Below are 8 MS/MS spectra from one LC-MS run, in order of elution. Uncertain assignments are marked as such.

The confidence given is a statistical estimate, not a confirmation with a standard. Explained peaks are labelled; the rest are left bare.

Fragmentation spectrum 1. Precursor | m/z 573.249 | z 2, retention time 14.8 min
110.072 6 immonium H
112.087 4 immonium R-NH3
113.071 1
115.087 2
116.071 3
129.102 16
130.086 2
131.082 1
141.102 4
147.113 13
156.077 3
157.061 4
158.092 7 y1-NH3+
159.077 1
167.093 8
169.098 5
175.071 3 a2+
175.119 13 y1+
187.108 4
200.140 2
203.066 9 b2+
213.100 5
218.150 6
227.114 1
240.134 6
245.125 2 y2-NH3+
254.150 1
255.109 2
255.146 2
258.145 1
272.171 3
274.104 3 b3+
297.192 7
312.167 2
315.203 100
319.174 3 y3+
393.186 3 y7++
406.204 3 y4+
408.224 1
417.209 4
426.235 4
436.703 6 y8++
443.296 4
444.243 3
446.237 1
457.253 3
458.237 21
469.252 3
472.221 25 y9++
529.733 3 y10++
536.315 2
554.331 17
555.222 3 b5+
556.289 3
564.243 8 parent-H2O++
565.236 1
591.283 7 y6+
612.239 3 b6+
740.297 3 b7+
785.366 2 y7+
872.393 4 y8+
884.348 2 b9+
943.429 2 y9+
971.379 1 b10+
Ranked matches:
1. SDASH[+57.0215]GQSGSR | high
Theoretical neutral mass: 1144.4857 Da; Protein match: Filaggrin (FLG, P20930); Organism: Homo sapiens

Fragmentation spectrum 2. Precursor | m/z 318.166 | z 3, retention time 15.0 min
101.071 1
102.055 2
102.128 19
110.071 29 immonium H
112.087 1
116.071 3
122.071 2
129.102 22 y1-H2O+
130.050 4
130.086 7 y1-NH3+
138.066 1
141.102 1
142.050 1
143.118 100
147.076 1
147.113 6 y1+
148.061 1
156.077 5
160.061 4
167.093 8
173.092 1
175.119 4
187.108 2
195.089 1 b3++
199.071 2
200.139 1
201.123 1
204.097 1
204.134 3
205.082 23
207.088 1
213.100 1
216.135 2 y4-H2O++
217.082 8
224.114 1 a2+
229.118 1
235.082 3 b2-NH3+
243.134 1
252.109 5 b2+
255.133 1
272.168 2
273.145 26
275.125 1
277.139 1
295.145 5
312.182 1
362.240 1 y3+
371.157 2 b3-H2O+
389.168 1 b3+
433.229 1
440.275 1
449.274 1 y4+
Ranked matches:
1. NHHNSSKK picked at isotope +1 | moderate

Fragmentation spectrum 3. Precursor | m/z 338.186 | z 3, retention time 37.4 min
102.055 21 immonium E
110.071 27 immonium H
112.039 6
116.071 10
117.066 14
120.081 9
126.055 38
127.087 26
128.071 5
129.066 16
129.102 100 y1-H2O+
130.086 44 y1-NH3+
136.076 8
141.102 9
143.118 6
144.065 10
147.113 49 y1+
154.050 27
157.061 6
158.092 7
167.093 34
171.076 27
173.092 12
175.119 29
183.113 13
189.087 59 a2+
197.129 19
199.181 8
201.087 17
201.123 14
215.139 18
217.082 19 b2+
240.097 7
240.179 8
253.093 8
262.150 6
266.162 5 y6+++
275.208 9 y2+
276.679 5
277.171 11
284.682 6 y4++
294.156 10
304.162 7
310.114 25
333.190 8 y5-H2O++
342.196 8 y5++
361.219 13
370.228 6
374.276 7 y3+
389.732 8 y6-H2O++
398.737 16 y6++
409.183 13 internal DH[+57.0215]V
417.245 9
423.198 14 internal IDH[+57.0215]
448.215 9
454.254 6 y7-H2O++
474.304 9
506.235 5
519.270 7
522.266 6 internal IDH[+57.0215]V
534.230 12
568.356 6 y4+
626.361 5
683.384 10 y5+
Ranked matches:
1. SEIDH[+57.0215]VKK | moderate

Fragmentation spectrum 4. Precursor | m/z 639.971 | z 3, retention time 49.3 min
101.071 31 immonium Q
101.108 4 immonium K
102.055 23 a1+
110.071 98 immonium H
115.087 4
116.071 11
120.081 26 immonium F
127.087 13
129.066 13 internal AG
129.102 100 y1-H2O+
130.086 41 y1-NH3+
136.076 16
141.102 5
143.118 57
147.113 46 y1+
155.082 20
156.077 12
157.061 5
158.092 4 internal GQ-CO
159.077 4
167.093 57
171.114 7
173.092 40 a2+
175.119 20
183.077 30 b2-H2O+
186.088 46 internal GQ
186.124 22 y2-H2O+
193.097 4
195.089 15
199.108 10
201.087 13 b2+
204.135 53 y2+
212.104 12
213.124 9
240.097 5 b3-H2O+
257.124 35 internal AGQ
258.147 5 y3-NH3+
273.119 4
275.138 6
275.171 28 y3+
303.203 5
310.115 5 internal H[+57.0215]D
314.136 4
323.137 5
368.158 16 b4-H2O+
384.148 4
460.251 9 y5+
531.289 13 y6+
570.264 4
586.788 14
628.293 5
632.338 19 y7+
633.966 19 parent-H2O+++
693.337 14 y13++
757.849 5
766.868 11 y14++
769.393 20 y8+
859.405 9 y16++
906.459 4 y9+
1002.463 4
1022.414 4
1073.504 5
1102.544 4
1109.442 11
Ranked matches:
1. EAGQFGH[+57.0215]DIHHTAGQAGK | low
2. EAGQFGHDIH[+57.0215]HTAGQAGK | very low
3. EAGQFGHD[+57.0215]IHHTAGQAGK | very low

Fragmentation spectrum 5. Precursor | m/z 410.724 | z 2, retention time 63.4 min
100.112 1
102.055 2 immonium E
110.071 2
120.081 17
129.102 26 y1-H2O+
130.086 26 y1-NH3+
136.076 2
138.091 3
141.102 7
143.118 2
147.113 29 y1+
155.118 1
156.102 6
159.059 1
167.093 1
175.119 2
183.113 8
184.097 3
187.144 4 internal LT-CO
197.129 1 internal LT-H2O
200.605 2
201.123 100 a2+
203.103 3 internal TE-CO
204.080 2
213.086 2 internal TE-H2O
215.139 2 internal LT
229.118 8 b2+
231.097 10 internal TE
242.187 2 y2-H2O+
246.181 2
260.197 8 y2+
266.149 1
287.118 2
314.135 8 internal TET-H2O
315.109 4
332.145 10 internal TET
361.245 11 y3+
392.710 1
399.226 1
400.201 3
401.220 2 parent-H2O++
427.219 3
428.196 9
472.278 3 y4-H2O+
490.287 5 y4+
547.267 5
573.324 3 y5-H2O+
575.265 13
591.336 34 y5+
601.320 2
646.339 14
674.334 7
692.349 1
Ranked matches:
1. DLTETLK picked at isotope +1 | high
Theoretical neutral mass: 818.4385 Da

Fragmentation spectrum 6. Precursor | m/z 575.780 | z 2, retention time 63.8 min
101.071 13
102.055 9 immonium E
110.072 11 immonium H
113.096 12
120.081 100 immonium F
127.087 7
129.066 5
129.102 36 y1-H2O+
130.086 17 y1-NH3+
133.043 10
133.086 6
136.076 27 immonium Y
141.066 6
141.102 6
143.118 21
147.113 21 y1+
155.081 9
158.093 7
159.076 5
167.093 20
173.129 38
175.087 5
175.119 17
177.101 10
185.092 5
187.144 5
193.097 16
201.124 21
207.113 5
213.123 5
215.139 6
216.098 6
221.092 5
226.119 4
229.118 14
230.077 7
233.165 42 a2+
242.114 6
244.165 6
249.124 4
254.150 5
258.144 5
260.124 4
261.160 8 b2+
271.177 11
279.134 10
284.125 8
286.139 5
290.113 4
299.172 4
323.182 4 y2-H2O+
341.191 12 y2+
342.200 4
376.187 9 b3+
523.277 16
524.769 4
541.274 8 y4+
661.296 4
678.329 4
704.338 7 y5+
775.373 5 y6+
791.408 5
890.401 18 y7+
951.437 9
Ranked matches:
1. FLDAYAEH[+57.0215]K | moderate

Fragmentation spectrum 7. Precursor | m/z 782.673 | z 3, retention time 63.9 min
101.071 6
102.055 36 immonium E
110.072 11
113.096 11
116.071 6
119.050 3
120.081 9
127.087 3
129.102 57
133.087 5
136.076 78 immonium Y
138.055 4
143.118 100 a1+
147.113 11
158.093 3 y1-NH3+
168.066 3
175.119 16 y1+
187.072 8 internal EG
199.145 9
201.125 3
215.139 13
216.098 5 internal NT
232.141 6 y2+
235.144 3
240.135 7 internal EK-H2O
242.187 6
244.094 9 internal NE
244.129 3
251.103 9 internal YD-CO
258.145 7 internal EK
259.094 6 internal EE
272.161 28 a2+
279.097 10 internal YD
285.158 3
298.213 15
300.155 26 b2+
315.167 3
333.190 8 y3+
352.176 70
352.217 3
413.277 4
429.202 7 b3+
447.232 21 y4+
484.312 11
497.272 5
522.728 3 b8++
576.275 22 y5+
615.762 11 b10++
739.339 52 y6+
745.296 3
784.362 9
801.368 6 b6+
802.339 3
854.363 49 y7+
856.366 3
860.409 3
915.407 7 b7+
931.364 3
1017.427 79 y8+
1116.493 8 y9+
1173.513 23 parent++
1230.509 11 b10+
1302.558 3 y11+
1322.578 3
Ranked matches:
1. [+57.0215]-LEEKEDNEEGVYDYENTGR | moderate

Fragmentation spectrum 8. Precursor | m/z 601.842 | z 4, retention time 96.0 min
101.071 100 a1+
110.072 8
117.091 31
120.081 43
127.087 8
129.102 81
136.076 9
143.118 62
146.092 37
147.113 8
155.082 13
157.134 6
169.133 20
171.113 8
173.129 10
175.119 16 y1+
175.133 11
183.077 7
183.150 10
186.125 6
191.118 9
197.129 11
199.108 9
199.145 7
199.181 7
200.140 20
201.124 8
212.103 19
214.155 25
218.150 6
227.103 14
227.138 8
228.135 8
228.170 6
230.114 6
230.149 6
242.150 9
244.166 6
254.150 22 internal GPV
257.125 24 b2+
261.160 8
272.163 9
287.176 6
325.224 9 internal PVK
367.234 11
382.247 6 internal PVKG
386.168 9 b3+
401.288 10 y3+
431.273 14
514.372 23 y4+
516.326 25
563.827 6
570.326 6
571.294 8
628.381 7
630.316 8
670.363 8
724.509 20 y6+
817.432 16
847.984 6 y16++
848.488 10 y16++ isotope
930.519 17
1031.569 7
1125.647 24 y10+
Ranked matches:
1. [+57.0215]-AQEPVKGPVSTKPGSC[+57.0215]PIILIR | very low

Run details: This sample is of Homo sapiens origin. The study evaluates tape stripping of the stratum corneum as a non-invasive way to profile the skin proteome in actinic keratosis. Tape strips from lesional and normal skin of five patients were analysed by label-free LC-MS/MS, each in two technical replicate injections. Enzyme: trypsin. Instrument: Q Exactive; fragmentation: HCD.